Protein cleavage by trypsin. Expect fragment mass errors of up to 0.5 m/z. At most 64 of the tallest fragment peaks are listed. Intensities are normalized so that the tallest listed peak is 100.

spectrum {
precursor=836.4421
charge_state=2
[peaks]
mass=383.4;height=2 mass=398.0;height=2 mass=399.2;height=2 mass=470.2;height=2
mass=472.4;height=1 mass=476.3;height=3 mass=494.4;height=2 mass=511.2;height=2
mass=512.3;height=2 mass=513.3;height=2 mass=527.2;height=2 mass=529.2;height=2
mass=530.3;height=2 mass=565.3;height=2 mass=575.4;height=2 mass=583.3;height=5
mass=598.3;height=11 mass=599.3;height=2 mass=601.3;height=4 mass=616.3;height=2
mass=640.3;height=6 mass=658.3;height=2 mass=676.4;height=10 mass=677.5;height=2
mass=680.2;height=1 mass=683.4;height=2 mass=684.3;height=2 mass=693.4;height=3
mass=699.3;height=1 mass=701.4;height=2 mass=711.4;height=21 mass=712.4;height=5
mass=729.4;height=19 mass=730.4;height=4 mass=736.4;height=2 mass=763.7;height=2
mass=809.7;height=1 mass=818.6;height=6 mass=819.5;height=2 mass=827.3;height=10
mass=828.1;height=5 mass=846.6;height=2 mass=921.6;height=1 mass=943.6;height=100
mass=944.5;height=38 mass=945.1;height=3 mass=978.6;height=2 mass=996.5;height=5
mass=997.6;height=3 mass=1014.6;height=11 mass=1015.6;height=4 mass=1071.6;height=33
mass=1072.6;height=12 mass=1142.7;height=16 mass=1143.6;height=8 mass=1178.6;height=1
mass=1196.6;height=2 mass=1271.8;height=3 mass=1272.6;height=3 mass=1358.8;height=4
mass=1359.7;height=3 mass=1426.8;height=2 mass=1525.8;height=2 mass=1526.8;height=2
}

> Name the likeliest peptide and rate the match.
EALSEAGAPGITVTEVK
Estimated confidence: 99%

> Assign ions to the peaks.
- y4, 476.3
- b5-H2O, 512.3
- b6-H2O, 583.3
- b6, 601.3
- b7-H2O, 640.3
- y6, 676.4
- y6+i, 677.5
- a8, 701.4
- b8-H2O, 711.4
- b8, 729.4
- b8+i, 730.4
- p-H2O^2, 827.3
- y9, 943.6
- y9+i, 944.5
- b11, 996.5
- y10, 1014.6
- y10+i, 1015.6
- y11, 1071.6
- y11+i, 1072.6
- y12, 1142.7
- y12+i, 1143.6
- b13, 1196.6
- y13, 1271.8
- y13+i, 1272.6
- y14, 1358.8
- y14+i, 1359.7
- b15, 1426.8

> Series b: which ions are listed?
b6, b8, b11, b13 and b15.

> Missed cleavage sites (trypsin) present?
None were missed.

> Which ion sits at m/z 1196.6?
m/z 1196.6 is due to b13, that is, the first 13 residues (EALSEAGAPGITV), charge 1+.

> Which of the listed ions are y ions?
y4, y6, y9, y10, y11, y12, y13 and y14.